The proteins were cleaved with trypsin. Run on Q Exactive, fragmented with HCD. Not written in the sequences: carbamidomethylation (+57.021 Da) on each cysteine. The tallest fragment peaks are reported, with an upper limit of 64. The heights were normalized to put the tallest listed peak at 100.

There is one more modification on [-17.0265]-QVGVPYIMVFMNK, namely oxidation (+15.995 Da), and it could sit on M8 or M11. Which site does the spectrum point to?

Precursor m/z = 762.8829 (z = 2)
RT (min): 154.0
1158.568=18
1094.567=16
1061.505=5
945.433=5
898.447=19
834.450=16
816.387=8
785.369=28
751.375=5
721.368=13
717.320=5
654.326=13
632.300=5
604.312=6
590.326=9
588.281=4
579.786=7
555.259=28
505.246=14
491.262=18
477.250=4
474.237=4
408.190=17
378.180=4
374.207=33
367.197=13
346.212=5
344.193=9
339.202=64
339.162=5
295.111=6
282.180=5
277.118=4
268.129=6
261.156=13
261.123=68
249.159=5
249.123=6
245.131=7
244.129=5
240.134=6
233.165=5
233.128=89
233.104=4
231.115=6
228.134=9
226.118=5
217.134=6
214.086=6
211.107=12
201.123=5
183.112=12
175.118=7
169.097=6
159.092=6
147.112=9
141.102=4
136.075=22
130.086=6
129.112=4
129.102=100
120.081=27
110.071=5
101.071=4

The position is M11, as in [-17.0265]-QVGVPYIMVFM[+15.9949]NK. Fits M11, not M8: y3 at 408.190, y4 at 555.259 and y5 at 654.326.

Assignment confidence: 99%
Explained peaks: 101.071 -> immonium Q, 120.081 -> immonium F, 129.102 -> y1-H2O, 130.086 -> y1-NH3, 136.075 -> immonium Y, 147.112 -> y1, 183.112 -> a2, 211.107 -> b2, 240.134 -> a3, 244.129 -> y2-NH3, 261.156 -> y2, 268.129 -> b3, 339.202 -> a4, 344.193 -> y3-CH4SO, 367.197 -> b4, 374.207 -> internal PYI, 408.190 -> y3, 491.262 -> y4-CH4SO, 505.246 -> internal PYIM, 555.259 -> y4, 579.786 -> y9²⁺, 590.326 -> y5-CH4SO, 604.312 -> internal PYIMV, 654.326 -> y5, 721.368 -> y6-CH4SO, 785.369 -> y6, 834.450 -> y7-CH4SO, 898.447 -> y7, 1061.505 -> y8, 1094.567 -> y9-CH4SO, 1158.568 -> y9